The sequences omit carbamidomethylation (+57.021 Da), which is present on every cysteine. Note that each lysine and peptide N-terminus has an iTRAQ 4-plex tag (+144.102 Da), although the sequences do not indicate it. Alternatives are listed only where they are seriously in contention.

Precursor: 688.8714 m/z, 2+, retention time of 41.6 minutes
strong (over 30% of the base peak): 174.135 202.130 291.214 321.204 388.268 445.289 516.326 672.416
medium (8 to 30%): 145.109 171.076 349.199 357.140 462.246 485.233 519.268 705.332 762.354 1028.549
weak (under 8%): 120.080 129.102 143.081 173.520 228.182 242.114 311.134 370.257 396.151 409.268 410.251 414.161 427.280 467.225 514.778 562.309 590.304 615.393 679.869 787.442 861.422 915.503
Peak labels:
120.080,imm(F)
143.081,internal P[Oxidation]G-CO
145.109,tag ion
171.076,internal P[Oxidation]G
174.135,a1
202.130,b1
242.114,internal P[Oxidation]GA
291.214,y1
321.204,a2
349.199,b2
357.140,internal P[Oxidation]GAD
370.257,y2-H2O
388.268,y2
414.161,internal P[Oxidation]GADG
427.280,y3-H2O
445.289,y3
462.246,b3
514.778,y10 2+
516.326,y4
519.268,b4
562.309,a5
590.304,b5
615.393,y5
672.416,y6
679.869,precursor-H2O 2+
705.332,b6
762.354,b7
787.442,y7
861.422,b8
915.503,y9
1028.549,y10
Best candidate: GFP[Oxidation]GADGVAGPK
Est. probability: 90%
Mods: oxidation on P3
Molecular formula: C56[13C]6H97N15[15N]2O18
Error: -4.1 ppm
Explained intensity: 94%
Bond coverage: 11 of 11
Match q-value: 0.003
From protein: Collagen alpha-1(I) chain (COL1A1, P02452)
Residues the ladder does not order: none

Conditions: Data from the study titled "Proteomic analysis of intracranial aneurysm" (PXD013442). The biological material was derived from Homo sapiens. The sample: material: brain vessel tissue; groups in itraq mix: control and three intracranial aneurysm subgroups (pooled). Digestion of the proteins employed trypsin. Acquired on LTQ Orbitrap with HCD.